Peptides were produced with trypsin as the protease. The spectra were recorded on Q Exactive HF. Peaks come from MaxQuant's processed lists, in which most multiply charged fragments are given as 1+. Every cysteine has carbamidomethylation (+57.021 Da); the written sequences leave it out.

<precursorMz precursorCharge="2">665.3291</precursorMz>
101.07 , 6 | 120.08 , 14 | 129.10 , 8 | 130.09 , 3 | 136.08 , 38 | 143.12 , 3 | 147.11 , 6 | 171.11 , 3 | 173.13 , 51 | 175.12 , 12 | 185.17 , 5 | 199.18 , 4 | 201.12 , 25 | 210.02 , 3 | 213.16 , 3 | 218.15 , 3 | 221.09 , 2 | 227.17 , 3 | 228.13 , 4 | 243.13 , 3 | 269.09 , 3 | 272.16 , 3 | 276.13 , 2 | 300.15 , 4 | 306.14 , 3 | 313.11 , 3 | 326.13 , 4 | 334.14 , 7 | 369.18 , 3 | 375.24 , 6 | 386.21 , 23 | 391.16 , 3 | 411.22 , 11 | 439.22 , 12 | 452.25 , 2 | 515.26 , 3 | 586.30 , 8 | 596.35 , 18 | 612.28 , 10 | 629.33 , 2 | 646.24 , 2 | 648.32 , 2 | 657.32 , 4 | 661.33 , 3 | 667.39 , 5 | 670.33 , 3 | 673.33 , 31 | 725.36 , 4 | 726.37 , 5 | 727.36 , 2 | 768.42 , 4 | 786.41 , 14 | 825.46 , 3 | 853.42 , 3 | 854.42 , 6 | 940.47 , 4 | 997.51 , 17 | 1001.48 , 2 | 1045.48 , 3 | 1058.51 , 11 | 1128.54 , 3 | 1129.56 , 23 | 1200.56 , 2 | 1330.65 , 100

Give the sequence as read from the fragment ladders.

Precursor m/z 665.3291, charge 2+, neutral mass 1328.644 Da.

y-ion ladder, read starting at the C-terminus, from H2O plus a proton (19.018):
y1 147.11: +128.09 = K
y2 218.15: +71.04 = A
y4 452.25: +234.10 = possibly A + Y, or F + S, or H + P
y5 612.28: +160.03 = C(+57.02)
y6 725.36: +113.08 = L/I
y7 854.42: +129.06 = perhaps E
y8 1001.48: +147.06 = F
y9 1058.51: +57.03 = G
Last y -> MH+ (whole peptide): 271.14 = possibly D + R

The b series is read from the N-terminus and starts from a proton (1.007):
b2 201.12: +200.11 = possibly L/I + S, or T + V
b3 272.16: +71.04 = A

From these steps alone: <gap 200.11>AGF<gap 129.06>LC<gap 234.10>AK. L is written for L/I.

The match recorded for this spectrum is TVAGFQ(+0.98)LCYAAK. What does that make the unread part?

- TV: calculated 200.116, observed 200.11
- Q(+0.98): calculated 129.043, observed 129.06
- YA: calculated 234.100, observed 234.10
The whole peptide comes to 1328.643 Da, against 1328.644 measured.

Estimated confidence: 98%
Explained peaks: 173.13 is a2 | 136.08 is Imm-Y | 201.12 is b2 | 120.08 is Imm-F | 1058.51 is y9 | 612.28 is y5 | 129.10 is y1-H2O | 334.14 is internal-GFQ(+0.98) | 147.11 is y1 | 854.42 is y7 | 725.36 is y6 | 228.13 is internal-VAG | 218.15 is y2 | 130.09 is y1-NH3 | 306.14 is internal-YAA | 272.16 is b3 | 452.25 is y4 | 1001.48 is y8 | 276.13 is internal-AGF